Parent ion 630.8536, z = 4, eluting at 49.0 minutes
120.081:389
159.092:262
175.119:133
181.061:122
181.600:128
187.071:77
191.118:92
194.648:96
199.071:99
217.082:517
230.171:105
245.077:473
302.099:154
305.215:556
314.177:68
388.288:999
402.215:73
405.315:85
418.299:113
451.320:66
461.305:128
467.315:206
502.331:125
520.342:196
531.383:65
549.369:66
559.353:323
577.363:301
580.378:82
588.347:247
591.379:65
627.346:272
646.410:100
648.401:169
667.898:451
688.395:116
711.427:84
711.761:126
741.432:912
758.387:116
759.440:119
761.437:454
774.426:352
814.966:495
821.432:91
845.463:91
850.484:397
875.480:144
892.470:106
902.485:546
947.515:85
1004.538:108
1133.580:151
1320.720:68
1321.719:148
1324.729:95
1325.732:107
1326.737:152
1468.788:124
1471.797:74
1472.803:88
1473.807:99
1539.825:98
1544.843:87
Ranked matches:
  DEGSK(tmtpro)AFFK(tmtpro)GAWSNVLR, 0.99
Molecular formula: C103[13C]14H180N26[15N]4O31
Error: +2.8 ppm
Share of listed intensity explained: 61%
Bond coverage: 12 of 16
Protein's organism: Mus musculus
Order taken from the database: D1-E2, S13-L16
Annotation:
120.081:389 (imm F)
159.092:262 (imm W)
175.119:133 (y1)
181.061:122 (unassigned)
181.600:128 (unassigned)
187.071:77 (int. EG)
191.118:92 (unassigned)
194.648:96 (unassigned)
199.071:99 (unassigned)
217.082:517 (a2)
230.171:105 (unassigned)
245.077:473 (b2)
302.099:154 (b3)
305.215:556 (intact tag)
314.177:68 (unassigned)
388.288:999 (unassigned)
402.215:73 (b5-H2O²⁺)
405.315:85 (unassigned)
418.299:113 (unassigned)
451.320:66 (unassigned)
461.305:128 (unassigned)
467.315:206 (unassigned)
502.331:125 (int. SK(tmtpro)-H2O)
520.342:196 (int. SK(tmtpro))
531.383:65 (unassigned)
549.369:66 (unassigned)
559.353:323 (int. GSK(tmtpro)-H2O)
577.363:301 (int. GSK(tmtpro))
580.378:82 (int. FK(tmtpro))
588.347:247 (y5)
591.379:65 (int. SK(tmtpro)A)
627.346:272 (unassigned)
646.410:100 (unassigned)
648.401:169 (int. GSK(tmtpro)A)
667.898:451 (y9²⁺)
688.395:116 (unassigned)
711.427:84 (y13³⁺)
711.761:126 (y13³⁺ isotope)
741.432:912 (y10²⁺)
758.387:116 (unassigned)
759.440:119 (y15³⁺)
761.437:454 (unassigned)
774.426:352 (y6)
814.966:495 (y11²⁺)
821.432:91 (b5)
845.463:91 (y7)
850.484:397 (y12²⁺)
875.480:144 (unassigned)
892.470:106 (b6)
902.485:546 (y8)
947.515:85 (unassigned)
1004.538:108 (unassigned)
1133.580:151 (unassigned)
1320.720:68 (unassigned)
1321.719:148 (unassigned)
1324.729:95 (unassigned)
1325.732:107 (unassigned)
1326.737:152 (unassigned)
1468.788:124 (unassigned)
1471.797:74 (unassigned)
1472.803:88 (unassigned)
1473.807:99 (unassigned)
1539.825:98 (unassigned)
1544.843:87 (unassigned)

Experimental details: This sample is of Mus musculus origin. Sample details: multiplex: pooled TMTpro-16plex channels of mixed experimental conditions. The peptides come from proteins digested with trypsin. Instrument and fragmentation method: Orbitrap Eclipse, HCD.